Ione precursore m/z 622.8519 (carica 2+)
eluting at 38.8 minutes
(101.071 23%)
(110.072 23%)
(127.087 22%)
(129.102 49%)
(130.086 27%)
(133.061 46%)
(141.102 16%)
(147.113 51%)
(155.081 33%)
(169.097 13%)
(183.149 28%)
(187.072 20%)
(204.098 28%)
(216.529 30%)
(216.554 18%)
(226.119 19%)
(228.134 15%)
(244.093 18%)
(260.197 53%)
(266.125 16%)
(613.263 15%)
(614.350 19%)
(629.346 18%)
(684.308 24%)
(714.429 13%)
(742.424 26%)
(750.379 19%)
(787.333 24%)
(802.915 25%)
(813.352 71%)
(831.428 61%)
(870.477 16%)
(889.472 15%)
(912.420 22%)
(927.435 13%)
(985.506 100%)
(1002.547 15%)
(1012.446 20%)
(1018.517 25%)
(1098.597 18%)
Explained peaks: y1 +K = 147.113; y2 +L = 260.197; b7 = 629.346; b8 +I = 742.424; b9 +Q = 870.477; b10 +D = 985.506; b11 +L = 1098.597; y1-H2O = 129.102; y1-NH3 = 130.086; a8 = 714.429; internal GGI = 228.134; imm Q = 101.071
Sequence: RSIGTGGIQDLK [0.90]
PTMs: none
Molecular formula: C52H93N17O18
Monoisotopic mass: 1243.6884 Da
Error: +0.6 ppm
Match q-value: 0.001
Protein match: Exocyst complex component 5 (Exoc5, Q3TPX4)
Protein positions: 377-388
Protein's organism: Mus musculus
Order taken from the database: R1-G7

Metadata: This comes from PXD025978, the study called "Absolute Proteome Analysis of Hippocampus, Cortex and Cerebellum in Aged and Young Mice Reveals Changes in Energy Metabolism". The specimen is from Mus musculus. Protease for the digest: trypsin. Note that the data were acquired on Q Exactive HF with HCD fragmentation.